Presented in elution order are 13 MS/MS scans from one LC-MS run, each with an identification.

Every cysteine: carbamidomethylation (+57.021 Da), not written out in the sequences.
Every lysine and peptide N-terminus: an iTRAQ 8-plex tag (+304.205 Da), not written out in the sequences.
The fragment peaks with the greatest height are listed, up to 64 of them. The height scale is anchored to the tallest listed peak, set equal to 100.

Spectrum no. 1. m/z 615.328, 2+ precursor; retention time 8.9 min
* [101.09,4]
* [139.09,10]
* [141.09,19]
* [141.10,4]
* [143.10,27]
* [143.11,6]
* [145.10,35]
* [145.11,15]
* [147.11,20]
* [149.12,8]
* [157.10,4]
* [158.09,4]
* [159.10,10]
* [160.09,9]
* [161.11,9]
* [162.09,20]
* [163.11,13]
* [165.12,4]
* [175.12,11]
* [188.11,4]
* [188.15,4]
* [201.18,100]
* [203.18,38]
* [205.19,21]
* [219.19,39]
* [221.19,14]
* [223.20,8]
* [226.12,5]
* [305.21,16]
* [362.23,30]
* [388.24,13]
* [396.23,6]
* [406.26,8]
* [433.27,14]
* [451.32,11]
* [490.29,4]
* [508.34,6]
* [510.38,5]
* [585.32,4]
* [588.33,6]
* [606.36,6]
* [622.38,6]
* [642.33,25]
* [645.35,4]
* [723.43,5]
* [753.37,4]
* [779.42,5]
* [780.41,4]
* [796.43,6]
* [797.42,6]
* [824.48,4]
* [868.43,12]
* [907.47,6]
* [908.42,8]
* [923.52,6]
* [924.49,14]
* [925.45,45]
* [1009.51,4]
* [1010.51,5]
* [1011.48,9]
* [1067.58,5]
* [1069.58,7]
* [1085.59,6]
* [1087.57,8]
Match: GPEGPQGQR
How sure: probable
Next best: n/a
Order taken from the database: P2-E3, P5-Q8
Fragment matches:
* 158.09 = y1-NH3
* 175.12 = y1
* 362.23 = b1
* 585.32 = y5
* 588.33 = b3
* 642.33 = y6
* 645.35 = b4
* 753.37 = y7-H2O
* 868.43 = y8

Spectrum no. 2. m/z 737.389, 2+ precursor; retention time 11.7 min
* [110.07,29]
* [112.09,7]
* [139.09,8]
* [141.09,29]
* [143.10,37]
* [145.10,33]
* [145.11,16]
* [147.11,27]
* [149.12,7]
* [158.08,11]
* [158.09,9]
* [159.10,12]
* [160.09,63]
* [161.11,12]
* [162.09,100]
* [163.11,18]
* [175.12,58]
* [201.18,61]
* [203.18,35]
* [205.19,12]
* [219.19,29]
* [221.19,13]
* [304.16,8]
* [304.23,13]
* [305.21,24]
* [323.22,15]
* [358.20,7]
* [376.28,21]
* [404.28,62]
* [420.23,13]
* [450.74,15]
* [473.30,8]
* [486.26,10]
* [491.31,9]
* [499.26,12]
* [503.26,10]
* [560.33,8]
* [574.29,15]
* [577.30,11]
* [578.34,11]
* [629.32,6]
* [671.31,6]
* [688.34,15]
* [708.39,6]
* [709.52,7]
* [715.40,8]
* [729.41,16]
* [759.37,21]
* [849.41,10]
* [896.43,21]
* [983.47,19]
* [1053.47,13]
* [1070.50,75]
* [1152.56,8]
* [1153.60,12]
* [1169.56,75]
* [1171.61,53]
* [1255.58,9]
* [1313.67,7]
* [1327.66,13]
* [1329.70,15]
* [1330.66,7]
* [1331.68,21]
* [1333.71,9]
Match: VSSHANAAQER
How sure: confident
Next best: n/a
Order taken from the database: A8-Q9
Fragment matches:
* 110.07 = imm H
* 112.09 = imm R-NH3
* 158.09 = y1-NH3
* 175.12 = y1
* 304.16 = y2
* 305.21 = intact tag
* 376.28 = a1
* 404.28 = b1
* 450.74 = b6 2+
* 473.30 = b2-H2O
* 486.26 = b7 2+
* 491.31 = b2
* 503.26 = y4
* 560.33 = b3-H2O
* 574.29 = y5
* 577.30 = b9-NH3 2+
* 578.34 = b3
* 671.31 = y6-NH3
* 688.34 = y6
* 715.40 = b4
* 759.37 = y7
* 896.43 = y8
* 983.47 = y9
* 1053.47 = y10-NH3
* 1070.50 = y10
* 1153.60 = b9-NH3

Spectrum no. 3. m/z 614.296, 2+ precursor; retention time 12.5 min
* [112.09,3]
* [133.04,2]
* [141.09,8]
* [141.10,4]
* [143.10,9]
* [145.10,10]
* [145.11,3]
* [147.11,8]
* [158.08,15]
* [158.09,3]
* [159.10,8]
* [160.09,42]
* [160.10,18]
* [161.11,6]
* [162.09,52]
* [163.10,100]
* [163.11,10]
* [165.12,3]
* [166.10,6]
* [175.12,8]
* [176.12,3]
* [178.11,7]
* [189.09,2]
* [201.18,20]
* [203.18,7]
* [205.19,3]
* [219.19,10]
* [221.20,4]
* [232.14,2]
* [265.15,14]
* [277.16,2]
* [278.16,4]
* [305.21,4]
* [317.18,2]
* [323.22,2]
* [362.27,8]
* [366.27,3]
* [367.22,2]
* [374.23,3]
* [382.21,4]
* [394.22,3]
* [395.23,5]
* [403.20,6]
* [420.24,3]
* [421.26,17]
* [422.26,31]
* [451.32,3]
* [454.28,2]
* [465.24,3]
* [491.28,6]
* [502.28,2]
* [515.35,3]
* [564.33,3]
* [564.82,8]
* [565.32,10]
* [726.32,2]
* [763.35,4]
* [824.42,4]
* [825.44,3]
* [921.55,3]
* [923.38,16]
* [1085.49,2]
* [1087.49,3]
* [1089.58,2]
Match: CTCVGNGR
How sure: probable
Next best: n/a
Order taken from the database: T2-C3, G5-N6
Fragment matches:
* 112.09 = imm R-NH3
* 133.04 = imm C(cam)
* 158.09 = y1-NH3
* 175.12 = y1
* 232.14 = y2
* 305.21 = intact tag
* 403.20 = y4
* 465.24 = b1
* 502.28 = y5
* 726.32 = b3
* 763.35 = y7

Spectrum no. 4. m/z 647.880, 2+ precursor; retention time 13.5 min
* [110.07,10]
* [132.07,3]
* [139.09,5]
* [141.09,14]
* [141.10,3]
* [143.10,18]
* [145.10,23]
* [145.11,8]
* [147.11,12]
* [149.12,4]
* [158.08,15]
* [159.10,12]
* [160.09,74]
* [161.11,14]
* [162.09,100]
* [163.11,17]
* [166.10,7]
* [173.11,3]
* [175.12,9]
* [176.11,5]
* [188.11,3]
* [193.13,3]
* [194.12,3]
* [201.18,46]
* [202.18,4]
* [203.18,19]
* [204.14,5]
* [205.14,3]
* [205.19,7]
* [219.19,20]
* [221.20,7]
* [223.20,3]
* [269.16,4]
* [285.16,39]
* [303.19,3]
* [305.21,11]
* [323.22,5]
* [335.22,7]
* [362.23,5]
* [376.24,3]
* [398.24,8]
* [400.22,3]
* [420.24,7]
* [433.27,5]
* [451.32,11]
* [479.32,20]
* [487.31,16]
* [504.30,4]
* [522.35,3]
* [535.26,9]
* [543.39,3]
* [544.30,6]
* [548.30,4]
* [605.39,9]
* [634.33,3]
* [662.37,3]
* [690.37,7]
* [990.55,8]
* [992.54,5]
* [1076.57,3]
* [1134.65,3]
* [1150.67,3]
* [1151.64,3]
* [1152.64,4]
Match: GAAGEPGK
How sure: probable
Next best: n/a
Order taken from the database: G4-E5, P6-G7
Fragment matches:
* 305.21 = intact tag
* 362.23 = b1
* 433.27 = b2
* 451.32 = y1
* 504.30 = b3
* 605.39 = y3
* 662.37 = a5
* 690.37 = b5

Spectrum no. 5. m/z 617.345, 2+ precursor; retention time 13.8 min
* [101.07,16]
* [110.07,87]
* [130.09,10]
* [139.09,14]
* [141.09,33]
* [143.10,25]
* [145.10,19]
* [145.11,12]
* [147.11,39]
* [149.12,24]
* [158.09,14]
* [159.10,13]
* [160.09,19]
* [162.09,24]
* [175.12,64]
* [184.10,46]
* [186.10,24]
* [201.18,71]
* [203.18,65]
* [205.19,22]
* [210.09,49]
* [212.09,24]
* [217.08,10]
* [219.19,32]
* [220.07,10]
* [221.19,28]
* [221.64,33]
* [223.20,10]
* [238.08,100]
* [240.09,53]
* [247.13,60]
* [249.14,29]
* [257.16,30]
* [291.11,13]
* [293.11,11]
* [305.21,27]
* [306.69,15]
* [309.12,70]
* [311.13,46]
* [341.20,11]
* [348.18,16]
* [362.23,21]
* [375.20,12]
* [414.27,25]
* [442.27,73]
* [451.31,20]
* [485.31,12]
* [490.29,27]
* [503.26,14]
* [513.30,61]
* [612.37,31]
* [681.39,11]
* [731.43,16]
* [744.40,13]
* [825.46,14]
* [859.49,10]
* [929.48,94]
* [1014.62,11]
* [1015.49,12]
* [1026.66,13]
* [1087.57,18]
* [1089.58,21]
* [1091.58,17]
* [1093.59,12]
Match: GQQLQAER
How sure: probable
Next best: n/a
Order taken from the database: Q3-L4, A6-E7
Fragment matches:
* 101.07 = imm Q
* 158.09 = y1-NH3
* 175.12 = y1
* 362.23 = b1
* 375.20 = y3
* 490.29 = b2
* 503.26 = y4
* 731.43 = b4
* 744.40 = y6
* 859.49 = b5

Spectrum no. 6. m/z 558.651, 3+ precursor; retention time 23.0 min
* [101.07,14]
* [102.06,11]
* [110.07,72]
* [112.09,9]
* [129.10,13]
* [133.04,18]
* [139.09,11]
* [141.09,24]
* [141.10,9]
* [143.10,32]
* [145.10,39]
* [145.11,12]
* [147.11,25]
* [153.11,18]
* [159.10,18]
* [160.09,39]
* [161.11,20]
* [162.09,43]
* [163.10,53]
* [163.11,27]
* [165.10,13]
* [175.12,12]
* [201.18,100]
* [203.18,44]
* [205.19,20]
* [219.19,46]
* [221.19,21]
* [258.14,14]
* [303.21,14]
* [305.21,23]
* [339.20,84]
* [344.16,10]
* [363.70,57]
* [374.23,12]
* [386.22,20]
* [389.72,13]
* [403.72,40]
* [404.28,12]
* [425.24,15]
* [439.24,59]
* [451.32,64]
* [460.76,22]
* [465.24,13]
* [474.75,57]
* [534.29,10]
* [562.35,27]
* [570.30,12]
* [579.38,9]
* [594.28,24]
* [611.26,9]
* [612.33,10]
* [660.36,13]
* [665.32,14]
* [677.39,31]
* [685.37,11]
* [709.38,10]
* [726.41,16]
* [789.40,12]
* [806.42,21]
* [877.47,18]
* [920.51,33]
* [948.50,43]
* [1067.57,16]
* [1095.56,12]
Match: RTDEAAFQK
How sure: confident
Next best: n/a
Order taken from the database: R1-D3
Fragment matches:
* 101.07 = imm Q
* 102.06 = imm E
* 112.09 = imm R-NH3
* 305.21 = intact tag
* 339.20 = b3 2+
* 403.72 = b4 2+
* 439.24 = b5 2+
* 451.32 = y1
* 474.75 = b6 2+
* 562.35 = y2-NH3
* 579.38 = y2
* 660.36 = b3-NH3
* 677.39 = b3
* 789.40 = b4-NH3
* 806.42 = b4
* 877.47 = b5
* 920.51 = a6
* 948.50 = b6
* 1067.57 = a7
* 1095.56 = b7

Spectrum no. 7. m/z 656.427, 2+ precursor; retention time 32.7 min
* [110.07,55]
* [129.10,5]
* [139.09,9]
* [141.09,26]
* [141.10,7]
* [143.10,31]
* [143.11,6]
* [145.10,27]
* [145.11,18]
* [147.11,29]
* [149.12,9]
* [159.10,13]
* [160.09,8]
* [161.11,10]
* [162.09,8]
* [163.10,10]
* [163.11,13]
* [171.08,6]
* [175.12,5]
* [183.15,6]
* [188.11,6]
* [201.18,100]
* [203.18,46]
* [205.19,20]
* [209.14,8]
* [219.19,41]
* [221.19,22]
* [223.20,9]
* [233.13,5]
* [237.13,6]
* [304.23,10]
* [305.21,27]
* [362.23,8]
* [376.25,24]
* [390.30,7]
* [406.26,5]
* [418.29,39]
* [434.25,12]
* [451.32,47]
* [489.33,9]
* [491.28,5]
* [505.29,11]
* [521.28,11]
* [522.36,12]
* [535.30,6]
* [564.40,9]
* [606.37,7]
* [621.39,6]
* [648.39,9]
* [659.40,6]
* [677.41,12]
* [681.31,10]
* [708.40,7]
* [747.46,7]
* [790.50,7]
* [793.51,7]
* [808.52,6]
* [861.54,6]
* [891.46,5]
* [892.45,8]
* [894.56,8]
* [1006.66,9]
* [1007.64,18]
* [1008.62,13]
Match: LTSAIAK
How sure: confident
Next best: n/a
Order taken from the database: none
Fragment matches:
* 390.30 = a1
* 418.29 = b1
* 451.32 = y1
* 522.36 = y2
* 606.37 = b3
* 659.40 = b4-H2O
* 677.41 = b4
* 790.50 = b5
* 793.51 = y5
* 861.54 = b6
* 894.56 = y6

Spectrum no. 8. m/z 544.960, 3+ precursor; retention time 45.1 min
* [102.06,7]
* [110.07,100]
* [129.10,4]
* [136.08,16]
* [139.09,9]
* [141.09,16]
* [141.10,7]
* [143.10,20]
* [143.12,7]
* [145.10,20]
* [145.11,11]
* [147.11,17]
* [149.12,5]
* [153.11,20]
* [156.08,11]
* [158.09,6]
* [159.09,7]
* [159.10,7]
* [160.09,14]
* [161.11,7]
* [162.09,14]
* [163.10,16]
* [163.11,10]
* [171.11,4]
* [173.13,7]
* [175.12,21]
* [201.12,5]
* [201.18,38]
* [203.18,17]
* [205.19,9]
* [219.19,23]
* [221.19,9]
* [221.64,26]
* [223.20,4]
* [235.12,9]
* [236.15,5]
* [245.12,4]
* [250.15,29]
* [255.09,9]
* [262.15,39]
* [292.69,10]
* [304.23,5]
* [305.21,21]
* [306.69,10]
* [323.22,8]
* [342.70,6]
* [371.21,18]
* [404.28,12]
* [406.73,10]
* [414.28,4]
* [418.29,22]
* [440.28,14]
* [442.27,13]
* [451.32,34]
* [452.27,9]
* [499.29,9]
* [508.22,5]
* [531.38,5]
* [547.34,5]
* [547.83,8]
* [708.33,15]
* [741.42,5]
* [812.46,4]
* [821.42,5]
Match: HGLEAISIMDSR
How sure: confident
Next best: n/a
Order taken from the database: S7-I8, M9-D10
Fragment matches:
* 102.06 = imm E
* 110.07 = imm H
* 158.09 = y1-NH3
* 175.12 = y1
* 221.64 = b1 2+
* 245.12 = y2-NH3
* 250.15 = b2 2+
* 262.15 = y2
* 305.21 = intact tag
* 306.69 = b3 2+
* 371.21 = b4 2+
* 406.73 = b5 2+
* 414.28 = a1
* 442.27 = b1
* 499.29 = b2
* 508.22 = y4
* 708.33 = y6
* 741.42 = b4
* 812.46 = b5
* 821.42 = y7

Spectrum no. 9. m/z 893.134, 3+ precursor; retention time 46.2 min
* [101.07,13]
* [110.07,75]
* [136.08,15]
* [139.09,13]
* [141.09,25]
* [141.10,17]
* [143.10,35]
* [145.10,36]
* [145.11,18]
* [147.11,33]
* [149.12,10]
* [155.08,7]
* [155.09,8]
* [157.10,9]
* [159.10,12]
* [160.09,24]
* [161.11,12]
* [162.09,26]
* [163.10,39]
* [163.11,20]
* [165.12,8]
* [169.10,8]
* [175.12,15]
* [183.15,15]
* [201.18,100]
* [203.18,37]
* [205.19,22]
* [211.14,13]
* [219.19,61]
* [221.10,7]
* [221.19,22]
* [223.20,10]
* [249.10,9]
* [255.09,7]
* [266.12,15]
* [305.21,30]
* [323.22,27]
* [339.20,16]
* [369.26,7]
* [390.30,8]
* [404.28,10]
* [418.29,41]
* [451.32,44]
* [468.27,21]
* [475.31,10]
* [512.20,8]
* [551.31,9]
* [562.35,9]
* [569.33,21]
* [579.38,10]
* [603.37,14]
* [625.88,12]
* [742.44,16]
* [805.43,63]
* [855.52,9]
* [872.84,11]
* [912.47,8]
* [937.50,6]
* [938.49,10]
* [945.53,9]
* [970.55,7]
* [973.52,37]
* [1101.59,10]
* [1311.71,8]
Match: LGQSDPAPLQHQMDIYQK
How sure: probable
Next best: n/a
Order taken from the database: S4-D5, P6-A7, P8-Q10, H11-Q12
Fragment matches:
* 101.07 = imm Q
* 110.07 = imm H
* 136.08 = imm Y
* 305.21 = intact tag
* 339.20 = int(PLQ)
* 390.30 = a1
* 418.29 = b1
* 451.32 = y1
* 475.31 = b2
* 562.35 = y2-NH3
* 579.38 = y2
* 603.37 = b3
* 742.44 = y3
* 805.43 = b5
* 855.52 = y4
* 945.53 = a7
* 970.55 = y5
* 973.52 = b7
* 1101.59 = y6
* 1311.71 = b10

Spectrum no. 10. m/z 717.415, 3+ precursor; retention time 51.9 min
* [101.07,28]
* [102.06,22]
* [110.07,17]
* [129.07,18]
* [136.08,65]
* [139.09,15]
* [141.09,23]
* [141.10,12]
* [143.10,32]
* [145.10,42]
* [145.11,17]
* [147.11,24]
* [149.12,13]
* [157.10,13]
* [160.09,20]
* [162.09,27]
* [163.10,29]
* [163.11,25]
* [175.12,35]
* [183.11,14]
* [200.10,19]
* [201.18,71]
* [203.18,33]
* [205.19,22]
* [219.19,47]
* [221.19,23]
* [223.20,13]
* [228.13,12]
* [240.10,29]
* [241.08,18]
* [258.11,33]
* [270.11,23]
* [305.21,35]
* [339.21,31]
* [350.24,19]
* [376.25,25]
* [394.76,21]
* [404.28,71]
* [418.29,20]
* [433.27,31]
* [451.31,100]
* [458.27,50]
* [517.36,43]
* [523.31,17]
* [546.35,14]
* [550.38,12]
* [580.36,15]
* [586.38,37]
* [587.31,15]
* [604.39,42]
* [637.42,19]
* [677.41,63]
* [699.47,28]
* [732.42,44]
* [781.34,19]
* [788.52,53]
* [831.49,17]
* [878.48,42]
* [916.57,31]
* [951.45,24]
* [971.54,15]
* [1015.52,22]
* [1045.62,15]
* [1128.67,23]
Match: VLSLAQEQVGGSPEK
How sure: confident
Next best: n/a
Order taken from the database: L4-A5, Q8-V9, G10-S12
Fragment matches:
* 101.07 = imm Q
* 102.06 = imm E
* 305.21 = intact tag
* 339.21 = y3 2+
* 404.28 = b1
* 451.31 = y1
* 517.36 = b2
* 580.36 = y2
* 586.38 = b3-H2O
* 604.39 = b3
* 677.41 = y3
* 699.47 = b4-H2O
* 788.52 = b5
* 878.48 = y6
* 916.57 = b6
* 1045.62 = b7

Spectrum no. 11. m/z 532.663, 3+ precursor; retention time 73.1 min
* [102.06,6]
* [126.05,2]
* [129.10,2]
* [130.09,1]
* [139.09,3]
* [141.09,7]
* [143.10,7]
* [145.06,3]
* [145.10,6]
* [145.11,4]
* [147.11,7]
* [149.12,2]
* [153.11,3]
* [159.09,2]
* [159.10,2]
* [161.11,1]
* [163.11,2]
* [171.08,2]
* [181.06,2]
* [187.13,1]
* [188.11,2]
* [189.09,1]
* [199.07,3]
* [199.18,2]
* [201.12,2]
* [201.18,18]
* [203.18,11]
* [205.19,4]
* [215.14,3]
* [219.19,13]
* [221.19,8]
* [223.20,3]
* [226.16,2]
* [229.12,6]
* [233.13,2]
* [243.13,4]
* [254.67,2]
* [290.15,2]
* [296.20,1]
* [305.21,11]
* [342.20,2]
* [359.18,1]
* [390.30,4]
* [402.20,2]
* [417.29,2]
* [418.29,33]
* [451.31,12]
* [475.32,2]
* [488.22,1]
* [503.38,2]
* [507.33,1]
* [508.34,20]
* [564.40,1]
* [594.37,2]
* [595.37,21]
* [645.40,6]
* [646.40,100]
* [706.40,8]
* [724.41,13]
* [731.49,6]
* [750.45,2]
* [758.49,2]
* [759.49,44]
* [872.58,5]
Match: ILDLIESGK
How sure: confident
Next best: n/a
Order taken from the database: L2-D3
Fragment matches:
* 102.06 = imm E
* 145.06 = int(SG)
* 201.12 = int(LD-CO)
* 215.14 = int(IE-CO)
* 226.16 = y1 2+
* 229.12 = int(LD)
* 243.13 = int(IE)
* 254.67 = y2 2+
* 305.21 = intact tag
* 342.20 = int(LDL)
* 390.30 = a1
* 418.29 = b1
* 451.31 = y1
* 503.38 = a2
* 508.34 = y2
* 595.37 = y3
* 646.40 = b3
* 706.40 = y4-H2O
* 724.41 = y4
* 731.49 = a4
* 759.49 = b4
* 872.58 = b5

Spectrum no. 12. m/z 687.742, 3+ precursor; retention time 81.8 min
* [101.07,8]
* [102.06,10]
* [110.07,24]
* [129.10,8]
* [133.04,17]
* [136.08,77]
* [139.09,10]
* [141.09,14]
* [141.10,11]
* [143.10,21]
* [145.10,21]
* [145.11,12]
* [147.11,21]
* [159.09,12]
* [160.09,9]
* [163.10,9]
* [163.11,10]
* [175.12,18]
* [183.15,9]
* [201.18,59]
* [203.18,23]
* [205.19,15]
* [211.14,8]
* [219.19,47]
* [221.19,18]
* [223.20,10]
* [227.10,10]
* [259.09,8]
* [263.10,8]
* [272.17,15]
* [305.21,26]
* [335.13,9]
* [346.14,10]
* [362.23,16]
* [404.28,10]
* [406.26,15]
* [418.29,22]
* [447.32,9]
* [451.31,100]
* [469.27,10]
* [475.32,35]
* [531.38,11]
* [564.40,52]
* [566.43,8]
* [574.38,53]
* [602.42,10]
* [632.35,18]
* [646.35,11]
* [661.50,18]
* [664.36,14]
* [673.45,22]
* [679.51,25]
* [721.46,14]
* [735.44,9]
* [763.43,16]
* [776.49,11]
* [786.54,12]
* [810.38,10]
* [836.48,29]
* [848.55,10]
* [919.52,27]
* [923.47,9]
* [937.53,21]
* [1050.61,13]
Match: GLVFDTLYGNLLK
How sure: confident
Next best: n/a
Order taken from the database: G9-L11
Fragment matches:
* 136.08 = imm Y
* 305.21 = intact tag
* 335.13 = int(YGN)
* 362.23 = b1
* 447.32 = a2
* 451.31 = y1
* 475.32 = b2
* 564.40 = y2
* 574.38 = b3
* 721.46 = b4
* 836.48 = b5
* 848.55 = y5
* 919.52 = b6-H2O
* 937.53 = b6
* 1050.61 = b7

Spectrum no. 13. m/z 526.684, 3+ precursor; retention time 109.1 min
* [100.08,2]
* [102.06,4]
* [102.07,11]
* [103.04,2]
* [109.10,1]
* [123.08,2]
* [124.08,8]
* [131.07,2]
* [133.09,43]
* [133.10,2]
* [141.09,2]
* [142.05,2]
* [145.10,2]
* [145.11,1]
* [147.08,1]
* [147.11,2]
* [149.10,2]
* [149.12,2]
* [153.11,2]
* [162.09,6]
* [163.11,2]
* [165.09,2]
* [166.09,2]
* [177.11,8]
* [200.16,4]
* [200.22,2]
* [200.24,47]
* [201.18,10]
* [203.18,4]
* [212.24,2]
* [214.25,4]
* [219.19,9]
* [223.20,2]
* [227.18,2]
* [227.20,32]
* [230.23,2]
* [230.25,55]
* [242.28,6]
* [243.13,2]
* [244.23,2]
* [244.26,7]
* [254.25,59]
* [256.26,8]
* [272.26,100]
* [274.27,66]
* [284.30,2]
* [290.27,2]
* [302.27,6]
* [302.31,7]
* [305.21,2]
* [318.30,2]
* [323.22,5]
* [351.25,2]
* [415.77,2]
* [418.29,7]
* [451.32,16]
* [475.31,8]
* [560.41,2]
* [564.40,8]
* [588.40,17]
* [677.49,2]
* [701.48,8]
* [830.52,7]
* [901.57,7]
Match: LGLLEALLK
How sure: probable
Next best: n/a
Order taken from the database: none
Fragment matches:
* 102.06 = imm E
* 305.21 = intact tag
* 418.29 = b1
* 451.32 = y1
* 475.31 = b2
* 560.41 = a3
* 564.40 = y2
* 588.40 = b3
* 677.49 = y3
* 701.48 = b4
* 830.52 = b5
* 901.57 = b6

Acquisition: The origin of the sample is Homo sapiens. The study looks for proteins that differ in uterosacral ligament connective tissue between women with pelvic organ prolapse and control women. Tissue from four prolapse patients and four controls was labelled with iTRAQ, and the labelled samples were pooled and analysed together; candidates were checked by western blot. The protease here was trypsin. The instrument in this experiment was Q Exactive.